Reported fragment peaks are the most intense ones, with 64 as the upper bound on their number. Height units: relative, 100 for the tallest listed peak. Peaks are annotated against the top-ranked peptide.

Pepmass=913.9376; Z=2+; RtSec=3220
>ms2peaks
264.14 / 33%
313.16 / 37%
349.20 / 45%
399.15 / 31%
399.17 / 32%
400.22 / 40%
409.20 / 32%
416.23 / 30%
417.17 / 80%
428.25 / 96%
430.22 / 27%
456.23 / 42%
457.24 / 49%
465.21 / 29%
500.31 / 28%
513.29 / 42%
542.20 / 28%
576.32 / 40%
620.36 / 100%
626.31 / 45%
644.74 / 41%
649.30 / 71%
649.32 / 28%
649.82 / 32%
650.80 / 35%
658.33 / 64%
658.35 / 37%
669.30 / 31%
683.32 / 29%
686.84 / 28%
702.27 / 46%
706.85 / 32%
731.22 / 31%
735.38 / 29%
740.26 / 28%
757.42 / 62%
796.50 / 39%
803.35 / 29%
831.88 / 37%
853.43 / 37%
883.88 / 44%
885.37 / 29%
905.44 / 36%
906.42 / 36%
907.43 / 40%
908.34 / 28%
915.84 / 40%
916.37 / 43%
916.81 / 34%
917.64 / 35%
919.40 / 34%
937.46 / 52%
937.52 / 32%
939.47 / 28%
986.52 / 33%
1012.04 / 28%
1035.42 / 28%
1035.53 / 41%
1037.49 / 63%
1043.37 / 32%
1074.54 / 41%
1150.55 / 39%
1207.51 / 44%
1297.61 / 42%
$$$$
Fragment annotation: 349.20 = y3, 399.17 = b4-H2O, 417.17 = b4, 620.36 = y6, 649.32 = y12++, 649.82 = y12++ M+1, 735.38 = y7, 831.88 = b16-H2O++, 905.44 = precursor-NH3++, 907.43 = y9, 1035.53 = y10, 1150.55 = y11, 1207.51 = b11, 1297.61 = y12
Top hit: (pyro)-EAFSLFDKDGDGTITTK
Certainty: 60%
Precursor neutral mass: 1825.861 Da

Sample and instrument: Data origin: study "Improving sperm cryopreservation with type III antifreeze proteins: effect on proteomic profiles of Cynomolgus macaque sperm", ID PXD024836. Recorded for this sample: organism: Macaca fascicularis; material: sperm. The proteins underwent trypsin digestion. The data come from timsTOF Pro.